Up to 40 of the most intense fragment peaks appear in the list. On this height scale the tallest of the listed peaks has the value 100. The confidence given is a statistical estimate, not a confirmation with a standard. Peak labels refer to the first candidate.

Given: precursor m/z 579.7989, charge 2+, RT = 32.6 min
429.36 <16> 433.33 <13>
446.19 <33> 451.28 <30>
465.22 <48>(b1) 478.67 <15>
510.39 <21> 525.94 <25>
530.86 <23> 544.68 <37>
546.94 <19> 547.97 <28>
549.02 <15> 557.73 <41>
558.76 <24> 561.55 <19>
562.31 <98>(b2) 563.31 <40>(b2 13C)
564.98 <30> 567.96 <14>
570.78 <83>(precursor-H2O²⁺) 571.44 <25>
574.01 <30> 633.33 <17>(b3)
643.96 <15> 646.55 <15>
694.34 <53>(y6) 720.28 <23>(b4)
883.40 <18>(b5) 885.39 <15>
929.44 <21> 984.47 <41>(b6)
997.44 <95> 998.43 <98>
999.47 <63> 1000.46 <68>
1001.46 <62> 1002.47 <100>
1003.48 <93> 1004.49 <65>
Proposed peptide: (+304.21)-C(+57.02)PASYTR
Estimated confidence: 0.98
Formula: C43[13C]7H80N12[15N]2O15S
Monoisotopic mass: 1157.5824 Da
Precursor mass error: +0.7 ppm
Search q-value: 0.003
Neutral mass: 1157.583 Da
Order not fixed by the main ion series: none

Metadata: In terms of species, the sample is from Rattus norvegicus. Sample conditions: strain: Sprague Dawley; material: supraoptic nucleus (neuronal cell bodies); group: treatments mixed within TMT plex: control and 48 h water deprivation; fraction: 12. Digested with trypsin. MS2 spectra: CID, acquired on Orbitrap Fusion Lumos. The fragment scans are low resolution (about ±0.5 m/z).